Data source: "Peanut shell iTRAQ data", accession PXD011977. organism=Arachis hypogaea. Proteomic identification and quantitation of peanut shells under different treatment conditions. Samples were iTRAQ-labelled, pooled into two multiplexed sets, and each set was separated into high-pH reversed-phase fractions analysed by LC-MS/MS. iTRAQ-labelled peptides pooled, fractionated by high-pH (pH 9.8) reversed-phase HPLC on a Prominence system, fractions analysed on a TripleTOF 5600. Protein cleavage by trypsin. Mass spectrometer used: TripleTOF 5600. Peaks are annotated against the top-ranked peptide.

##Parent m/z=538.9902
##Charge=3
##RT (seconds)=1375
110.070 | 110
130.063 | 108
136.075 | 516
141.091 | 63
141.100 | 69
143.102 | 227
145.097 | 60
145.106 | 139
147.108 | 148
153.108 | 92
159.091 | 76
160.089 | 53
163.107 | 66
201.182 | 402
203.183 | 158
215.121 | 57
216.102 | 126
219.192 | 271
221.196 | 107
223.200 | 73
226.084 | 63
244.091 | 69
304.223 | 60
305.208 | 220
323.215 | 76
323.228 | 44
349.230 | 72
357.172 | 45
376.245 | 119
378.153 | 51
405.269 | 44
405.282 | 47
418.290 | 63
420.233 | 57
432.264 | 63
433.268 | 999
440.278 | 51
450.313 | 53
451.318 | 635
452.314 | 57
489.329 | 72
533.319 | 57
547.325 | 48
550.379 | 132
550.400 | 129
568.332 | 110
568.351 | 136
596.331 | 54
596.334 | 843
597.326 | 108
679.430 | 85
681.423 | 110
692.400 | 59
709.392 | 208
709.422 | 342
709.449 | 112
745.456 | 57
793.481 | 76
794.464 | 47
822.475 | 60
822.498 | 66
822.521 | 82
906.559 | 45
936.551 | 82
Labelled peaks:
y1	451.318
y2	550.379
y3	679.430
y4	793.481
y5	906.559
b1	433.268
b2	596.334
b3	709.422
b4	822.498
b5	936.551
b3-NH3	692.400
a1	405.282
a2	568.332
a3	681.423
parent-NH3+++	533.319
internal NE-H2O	226.084
internal NE	244.091
immonium Y	136.075
Possible sequences:
#1 (+304.21)-QYLINEVK(+304.21)	99%
Monoisotopic mass: 1613.9602 Da
Mass error: -7.1 ppm
From protein: T-complex protein 1 subunit zeta (Ahy_A04g017088, A0A445D9Y2)
Location: 423-430
Observed mass: 1613.949 Da